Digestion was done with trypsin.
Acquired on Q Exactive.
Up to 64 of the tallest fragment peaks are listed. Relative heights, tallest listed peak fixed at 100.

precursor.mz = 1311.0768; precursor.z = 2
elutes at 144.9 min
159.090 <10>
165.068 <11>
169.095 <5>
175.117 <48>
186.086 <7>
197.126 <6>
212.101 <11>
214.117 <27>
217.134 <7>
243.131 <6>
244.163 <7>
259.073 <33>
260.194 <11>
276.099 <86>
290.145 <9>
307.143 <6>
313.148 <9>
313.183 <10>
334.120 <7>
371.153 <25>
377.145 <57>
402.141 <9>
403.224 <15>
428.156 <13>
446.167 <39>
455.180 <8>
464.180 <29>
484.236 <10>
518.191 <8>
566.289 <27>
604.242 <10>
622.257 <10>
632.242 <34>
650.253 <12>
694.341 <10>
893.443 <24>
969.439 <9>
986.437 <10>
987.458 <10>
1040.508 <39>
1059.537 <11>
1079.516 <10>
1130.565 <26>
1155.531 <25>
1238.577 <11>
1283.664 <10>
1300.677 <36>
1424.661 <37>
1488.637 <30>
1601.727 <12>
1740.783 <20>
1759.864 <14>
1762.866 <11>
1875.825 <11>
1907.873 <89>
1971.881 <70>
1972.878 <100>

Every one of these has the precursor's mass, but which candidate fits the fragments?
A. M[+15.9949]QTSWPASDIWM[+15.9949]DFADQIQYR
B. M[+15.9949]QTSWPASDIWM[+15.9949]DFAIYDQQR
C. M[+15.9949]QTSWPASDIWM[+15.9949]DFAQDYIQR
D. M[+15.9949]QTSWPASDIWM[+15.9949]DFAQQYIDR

M[+15.9949]QTSWPASDIWM[+15.9949]DFAQQYIDR (D). b and y ion matches: 12 for A, 12 for B, 13 for C and 16 for D.

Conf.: very high
Assigned peaks:
175.12: y1
290.15: y2
403.22: y3
566.29: y4
694.34: y5
893.44: y7
1040.51: y8
1155.53: y9
1488.64: y11
1601.73: y12
1971.88: y16
986.44: y16(2+)
276.10: b2
377.15: b3
464.18: b4
650.25: b5
1907.87: y16-CH4SO
212.10: b2-CH4SO
259.07: b2-NH3
313.15: b3-CH4SO
446.17: b4-H2O
632.24: b5-H2O
622.26: a5
169.10: PA internal
334.12: WM[+15.9949] internal
371.15: PASD internal
484.24: PASDI internal
159.09: imm W
1972.88: y16 isotope